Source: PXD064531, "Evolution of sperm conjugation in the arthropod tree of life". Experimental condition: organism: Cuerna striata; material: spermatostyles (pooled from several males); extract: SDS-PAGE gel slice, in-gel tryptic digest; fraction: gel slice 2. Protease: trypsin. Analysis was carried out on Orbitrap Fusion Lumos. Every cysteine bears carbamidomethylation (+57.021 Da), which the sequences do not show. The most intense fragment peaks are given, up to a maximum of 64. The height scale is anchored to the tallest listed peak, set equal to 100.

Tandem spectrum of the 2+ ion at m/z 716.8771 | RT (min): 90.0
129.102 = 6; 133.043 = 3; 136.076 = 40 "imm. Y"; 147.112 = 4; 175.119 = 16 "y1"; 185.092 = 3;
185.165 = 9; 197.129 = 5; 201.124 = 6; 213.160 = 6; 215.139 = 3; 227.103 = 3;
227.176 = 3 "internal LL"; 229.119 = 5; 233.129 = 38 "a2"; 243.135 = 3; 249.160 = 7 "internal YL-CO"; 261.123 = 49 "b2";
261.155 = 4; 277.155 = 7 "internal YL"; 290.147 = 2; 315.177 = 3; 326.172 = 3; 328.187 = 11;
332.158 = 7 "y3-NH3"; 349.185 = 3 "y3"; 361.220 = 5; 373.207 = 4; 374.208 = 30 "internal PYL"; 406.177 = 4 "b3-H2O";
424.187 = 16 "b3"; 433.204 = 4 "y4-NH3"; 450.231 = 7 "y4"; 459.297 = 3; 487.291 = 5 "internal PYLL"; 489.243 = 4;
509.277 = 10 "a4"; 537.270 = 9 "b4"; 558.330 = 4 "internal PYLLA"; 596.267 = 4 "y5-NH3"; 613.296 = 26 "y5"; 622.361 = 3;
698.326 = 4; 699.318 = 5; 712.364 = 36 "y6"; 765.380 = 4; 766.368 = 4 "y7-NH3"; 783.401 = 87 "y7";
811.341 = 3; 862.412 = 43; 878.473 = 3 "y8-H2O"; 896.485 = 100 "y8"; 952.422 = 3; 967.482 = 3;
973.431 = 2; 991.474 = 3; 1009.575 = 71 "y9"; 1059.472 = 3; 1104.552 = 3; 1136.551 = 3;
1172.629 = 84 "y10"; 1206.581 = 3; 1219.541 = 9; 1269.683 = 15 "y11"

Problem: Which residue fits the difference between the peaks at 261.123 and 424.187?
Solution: Observed difference: 163.064. Matching residue: tyrosine (Y). Residue mass: 163.063.

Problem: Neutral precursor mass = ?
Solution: It is 1431.740 Da, since (m/z − 1.00728) × 2 gives that value.

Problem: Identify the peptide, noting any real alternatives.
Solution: YPYLLAVYTSSR, probability 99%

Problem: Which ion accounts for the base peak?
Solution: Peak m/z 896.485 -> y8: the last 8 residues (LAVYTSSR), charge 1+.

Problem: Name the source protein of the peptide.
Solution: PLAT domain-containing protein (g.19233, A0A1B6GEY0, Cuerna arida), residues 1246 to 1257; the same sequence is also encoded elsewhere (other genes: 2).

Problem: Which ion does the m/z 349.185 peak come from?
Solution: m/z 349.185 is due to y3, that is, the last 3 residues (SSR), charge 1+.

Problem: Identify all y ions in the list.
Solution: y1, y3, y4, y5, y6, y7, y8, y9, y10 and y11.